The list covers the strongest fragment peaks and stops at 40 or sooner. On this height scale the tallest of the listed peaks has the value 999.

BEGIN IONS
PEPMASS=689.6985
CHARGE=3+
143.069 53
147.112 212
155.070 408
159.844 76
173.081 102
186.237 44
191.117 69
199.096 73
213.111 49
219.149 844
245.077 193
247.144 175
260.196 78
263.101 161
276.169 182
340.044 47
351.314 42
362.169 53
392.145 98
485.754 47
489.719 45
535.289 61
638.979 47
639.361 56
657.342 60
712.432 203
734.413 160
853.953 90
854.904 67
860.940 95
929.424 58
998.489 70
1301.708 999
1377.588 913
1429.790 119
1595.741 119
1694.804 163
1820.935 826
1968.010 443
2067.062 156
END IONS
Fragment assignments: -
Peptide call: unidentified

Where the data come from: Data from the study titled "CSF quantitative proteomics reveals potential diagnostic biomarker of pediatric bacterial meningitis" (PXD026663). The sample analysed here came from Homo sapiens. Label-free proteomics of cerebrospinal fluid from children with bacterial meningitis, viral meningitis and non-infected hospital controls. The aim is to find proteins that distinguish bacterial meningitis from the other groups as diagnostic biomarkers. Conditions of this sample: material: cerebrospinal fluid. Proteolysis was carried out with trypsin. For these measurements the instrument was Q Exactive. These are deconvoluted peaks, so an ion of higher charge, the precursor included, can appear at its 1+ m/z.